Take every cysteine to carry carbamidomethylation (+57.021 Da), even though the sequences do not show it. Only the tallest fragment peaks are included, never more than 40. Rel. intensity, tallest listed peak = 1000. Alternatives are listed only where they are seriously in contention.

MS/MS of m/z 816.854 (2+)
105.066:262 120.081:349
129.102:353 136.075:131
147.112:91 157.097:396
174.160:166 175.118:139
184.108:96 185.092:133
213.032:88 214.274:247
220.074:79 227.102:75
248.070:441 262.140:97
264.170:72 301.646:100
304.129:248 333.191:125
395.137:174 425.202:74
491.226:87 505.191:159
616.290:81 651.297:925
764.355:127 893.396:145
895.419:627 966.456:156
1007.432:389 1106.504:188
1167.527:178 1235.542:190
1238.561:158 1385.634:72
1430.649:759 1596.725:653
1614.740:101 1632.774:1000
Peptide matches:
- SCFASNAPFPEYDK	0.99
Calculated monoisotopic mass: 1631.6926 Da
Bond coverage: 9 of 13
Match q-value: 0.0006
Protein match: Extracellular matrix protein 1 (XELAEV_18042732mg, A0A974H6E2)
Location: 331-344
Protein's organism: Xenopus laevis
Precursor neutral mass: 1631.693 Da
Order taken from the database: S1-C2, S5-N6, P8-F9, P10-E11
Fragment matches: 120.08 -> imm F | 129.10 -> y1-H2O | 136.08 -> imm Y | 147.11 -> y1 | 220.07 -> a2 | 248.07 -> b2 | 262.14 -> y2 | 395.14 -> b3 | 425.20 -> y3 | 505.19 -> internal PEYD | 651.30 -> y5 | 895.42 -> y7 | 966.46 -> y8 | 1167.53 -> y10 | 1238.56 -> y11 | 1385.63 -> y12

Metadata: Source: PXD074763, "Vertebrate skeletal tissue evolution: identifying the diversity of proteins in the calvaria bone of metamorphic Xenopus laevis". The sample comes from Xenopus laevis. Stage NF60 calvaria cleaned with collagenase/trypsin and dried, chondroitinase-treated, then extracted sequentially with 4 M guanidine (E1) and 0.5 M EDTA (E2). SP3 cleanup and trypsin digestion, reversed-phase nanoLC on UltiMate 3000 with Q Exactive HF-X, HCD. Cleavage enzyme: trypsin. Recorded on Q Exactive HF-X. Fragments with a clear isotope pattern were recalculated as singly charged ions.